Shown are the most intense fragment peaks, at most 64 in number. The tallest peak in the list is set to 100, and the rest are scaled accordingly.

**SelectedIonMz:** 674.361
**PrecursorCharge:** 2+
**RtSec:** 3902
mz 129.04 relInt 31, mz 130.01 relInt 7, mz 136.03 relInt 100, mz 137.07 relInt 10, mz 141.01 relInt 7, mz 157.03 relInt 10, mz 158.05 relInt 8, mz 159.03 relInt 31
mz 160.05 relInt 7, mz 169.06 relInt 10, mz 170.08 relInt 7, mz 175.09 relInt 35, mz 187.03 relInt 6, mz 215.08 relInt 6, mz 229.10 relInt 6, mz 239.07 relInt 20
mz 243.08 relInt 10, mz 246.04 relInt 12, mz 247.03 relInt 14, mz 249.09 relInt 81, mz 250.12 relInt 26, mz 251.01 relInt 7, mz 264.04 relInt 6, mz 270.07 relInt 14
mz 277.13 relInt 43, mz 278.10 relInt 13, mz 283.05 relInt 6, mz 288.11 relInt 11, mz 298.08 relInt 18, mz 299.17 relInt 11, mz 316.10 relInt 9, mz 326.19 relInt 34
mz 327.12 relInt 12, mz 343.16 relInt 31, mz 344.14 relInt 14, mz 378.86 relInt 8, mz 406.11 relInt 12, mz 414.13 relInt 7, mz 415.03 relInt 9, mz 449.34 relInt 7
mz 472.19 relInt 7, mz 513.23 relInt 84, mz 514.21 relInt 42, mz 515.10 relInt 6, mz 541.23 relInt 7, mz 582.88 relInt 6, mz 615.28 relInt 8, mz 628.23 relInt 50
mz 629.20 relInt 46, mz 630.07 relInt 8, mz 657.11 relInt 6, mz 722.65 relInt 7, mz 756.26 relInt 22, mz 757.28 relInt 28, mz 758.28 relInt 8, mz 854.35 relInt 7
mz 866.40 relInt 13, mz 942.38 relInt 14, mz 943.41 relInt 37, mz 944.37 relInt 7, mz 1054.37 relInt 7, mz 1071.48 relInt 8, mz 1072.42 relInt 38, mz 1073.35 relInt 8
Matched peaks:
157.03 → y1-H2O
159.03 → imm W
175.09 → y1
229.10 → y2-NH3
246.04 → y2
249.09 → a2
277.13 → b2
343.16 → y3
378.86 → y7++
406.11 → b3
513.23 → y5
628.23 → y6
756.26 → y7
942.38 → y8
1054.37 → y9-NH3
1071.48 → y9
Candidate: YLEWKDGIPAR - confident, 99%
Modifications: none | Calculated monoisotopic mass: 1346.6983 Da | Matched intensity: 38% | Bonds covered: 8 of 10 | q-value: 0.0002 | Residues the ladder does not order: Y1-L2, G7-I8

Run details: Species listed for the study: Vibrio cholerae O1 biovar El Tor str. N16961 and Vibrio phage ICP1_2006_E. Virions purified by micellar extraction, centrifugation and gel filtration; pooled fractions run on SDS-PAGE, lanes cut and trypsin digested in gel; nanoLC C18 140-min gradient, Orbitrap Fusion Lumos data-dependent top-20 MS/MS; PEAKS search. The sample: strain: ICP1_2006_Dha_E deltaCRISPR deltacas2-3; material: purified ICP1 virions; genotype: PLE-negative host; treatment: infection with ICP1_2006_Dha_E deltaCRISPR deltacas2-3 at MOI 2.5. Proteolytic enzyme: trypsin. The fragmentation method was HCD, and the measurements were made on Orbitrap Fusion Lumos. The fragment scans are low resolution (about ±0.5 m/z).